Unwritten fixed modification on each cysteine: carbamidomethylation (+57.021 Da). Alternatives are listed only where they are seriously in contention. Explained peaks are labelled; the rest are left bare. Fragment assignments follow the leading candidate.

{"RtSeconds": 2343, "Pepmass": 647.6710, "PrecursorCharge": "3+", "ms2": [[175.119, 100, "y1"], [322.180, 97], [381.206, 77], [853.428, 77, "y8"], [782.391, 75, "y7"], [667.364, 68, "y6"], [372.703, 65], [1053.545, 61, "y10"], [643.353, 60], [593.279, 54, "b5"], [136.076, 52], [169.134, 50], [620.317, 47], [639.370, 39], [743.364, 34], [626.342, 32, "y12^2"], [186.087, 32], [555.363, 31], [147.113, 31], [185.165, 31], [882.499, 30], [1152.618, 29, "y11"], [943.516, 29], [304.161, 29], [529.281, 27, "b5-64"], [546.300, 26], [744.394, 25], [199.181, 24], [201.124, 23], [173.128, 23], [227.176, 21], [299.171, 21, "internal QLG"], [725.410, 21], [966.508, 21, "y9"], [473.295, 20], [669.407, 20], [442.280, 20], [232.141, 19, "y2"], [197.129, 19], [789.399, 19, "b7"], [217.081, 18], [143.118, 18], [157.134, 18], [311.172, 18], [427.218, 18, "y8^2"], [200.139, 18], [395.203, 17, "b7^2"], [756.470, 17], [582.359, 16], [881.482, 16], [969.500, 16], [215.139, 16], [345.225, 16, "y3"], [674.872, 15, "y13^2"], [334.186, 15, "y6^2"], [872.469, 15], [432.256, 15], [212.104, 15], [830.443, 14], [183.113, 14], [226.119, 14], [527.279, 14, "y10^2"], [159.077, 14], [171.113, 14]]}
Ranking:
  KLM[Oxidation]GM[Oxidation]PVVSLADGHQLGR: 0.99
PTMs: oxidation on M3 and oxidation on M5
Calculated monoisotopic mass: 1939.9972 Da
Error: -3.1 ppm
Matched intensity: 36%
Bond coverage: 11 of 17
Neutral mass: 1939.991 Da

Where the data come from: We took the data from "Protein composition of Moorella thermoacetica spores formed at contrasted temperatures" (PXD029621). The specimen is from Moorella thermoacetica ATCC 39073. Experimental condition: strain: ATCC 39073; material: spores; treatment: sporulation at 55 °C; medium: meat liver agar; extract: total spore protein extract. Proteins were cut into peptides with trypsin. Instrument: Exactive Plus, HCD.